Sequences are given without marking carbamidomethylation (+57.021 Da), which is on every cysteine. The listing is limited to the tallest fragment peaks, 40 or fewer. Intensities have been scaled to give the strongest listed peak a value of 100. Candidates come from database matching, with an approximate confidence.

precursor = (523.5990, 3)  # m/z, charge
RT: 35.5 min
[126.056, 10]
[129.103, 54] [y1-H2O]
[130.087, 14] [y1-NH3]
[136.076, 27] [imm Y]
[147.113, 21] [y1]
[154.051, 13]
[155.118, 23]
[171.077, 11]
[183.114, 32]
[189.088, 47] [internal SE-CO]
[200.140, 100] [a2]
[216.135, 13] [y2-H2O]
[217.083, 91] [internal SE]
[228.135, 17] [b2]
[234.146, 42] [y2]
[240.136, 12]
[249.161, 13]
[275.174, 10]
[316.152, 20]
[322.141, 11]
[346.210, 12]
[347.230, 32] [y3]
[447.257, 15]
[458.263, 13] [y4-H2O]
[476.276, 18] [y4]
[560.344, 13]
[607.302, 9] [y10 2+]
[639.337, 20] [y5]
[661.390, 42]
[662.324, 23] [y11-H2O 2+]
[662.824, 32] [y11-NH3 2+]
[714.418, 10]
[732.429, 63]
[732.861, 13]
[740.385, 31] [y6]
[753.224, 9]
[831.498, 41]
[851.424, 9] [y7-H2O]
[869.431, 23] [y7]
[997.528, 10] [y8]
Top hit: NLQSEKETYQ[Deamidated]LSK - high
Mods: deamidation on Q10
Elemental formula: C67H109N17O26
Error: +1.4 ppm
Share of listed intensity explained: 63%
Cleavages seen: 10 of 12
From protein: WD repeat and coiled-coil-containing protein (WDCP, Q9H6R7)
Species: Homo sapiens
Measured neutral mass: 1567.775 Da

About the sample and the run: The sample comes from Homo sapiens. Protein digestion was performed with trypsin. The peptide ions were fragmented by HCD.